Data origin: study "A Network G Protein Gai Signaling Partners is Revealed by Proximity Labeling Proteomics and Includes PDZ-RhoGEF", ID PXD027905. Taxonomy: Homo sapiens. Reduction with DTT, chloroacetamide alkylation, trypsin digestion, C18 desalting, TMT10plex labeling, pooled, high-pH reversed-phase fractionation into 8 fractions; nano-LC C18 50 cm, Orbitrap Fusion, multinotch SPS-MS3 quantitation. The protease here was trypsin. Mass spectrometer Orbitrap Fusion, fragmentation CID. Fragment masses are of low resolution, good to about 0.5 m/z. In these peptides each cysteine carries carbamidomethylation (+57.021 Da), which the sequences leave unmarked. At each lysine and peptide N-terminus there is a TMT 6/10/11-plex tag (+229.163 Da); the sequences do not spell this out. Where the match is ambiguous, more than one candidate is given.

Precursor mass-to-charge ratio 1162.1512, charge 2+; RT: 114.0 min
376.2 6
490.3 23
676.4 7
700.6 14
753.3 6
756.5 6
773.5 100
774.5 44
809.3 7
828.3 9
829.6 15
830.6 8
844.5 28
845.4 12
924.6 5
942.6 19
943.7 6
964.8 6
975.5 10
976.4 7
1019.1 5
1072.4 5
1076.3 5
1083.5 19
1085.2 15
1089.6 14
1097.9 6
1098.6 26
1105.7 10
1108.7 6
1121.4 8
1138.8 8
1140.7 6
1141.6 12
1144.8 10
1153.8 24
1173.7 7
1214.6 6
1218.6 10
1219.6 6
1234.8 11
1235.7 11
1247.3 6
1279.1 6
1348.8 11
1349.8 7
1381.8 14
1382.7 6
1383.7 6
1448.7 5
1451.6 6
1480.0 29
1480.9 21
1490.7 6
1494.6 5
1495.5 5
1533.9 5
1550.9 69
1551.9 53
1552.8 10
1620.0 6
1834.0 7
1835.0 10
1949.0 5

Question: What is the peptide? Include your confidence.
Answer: {"LKEIYENMAPGENK": "99%"}

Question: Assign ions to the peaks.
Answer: y5 = 773.5 | b9 = 1550.9 | b9 iso1 = 1551.9 | y5 iso1 = 774.5 | b8 = 1480.0 | y6 = 844.5 | y2 = 490.3 | b8 iso1 = 1480.9 | b4 = 942.6 | b3 = 829.6 | b2 = 700.6 | y10 = 1381.8 | y8 = 1089.6 | y6 iso1 = 845.4 | b7 = 1348.8 | b6 = 1234.8 | b5 = 1105.7 | y7 = 975.5 | b12 iso1 = 1835.0 | y9 = 1218.6 | b3 iso1 = 830.6 | y4 = 676.4 | b12 = 1834.0 | b7 iso1 = 1349.8 | y7 iso1 = 976.4 | b4 iso1 = 943.7 | a10 = 1620.0 | y5-NH3 = 756.5 | y1 = 376.2 | y10 iso1 = 1382.7 | y9 iso1 = 1219.6 | b4-H2O = 924.6 | b9-NH3 = 1533.9

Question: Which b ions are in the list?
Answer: b2, b3, b4, b5, b6, b7, b8, b9 and b12.

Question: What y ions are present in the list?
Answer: y1, y2, y4, y5, y6, y7, y8, y9 and y10.

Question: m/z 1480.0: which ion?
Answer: The identity of the m/z 1480.0 peak is b8: the first 8 residues (LKEIYENM), charge 1+.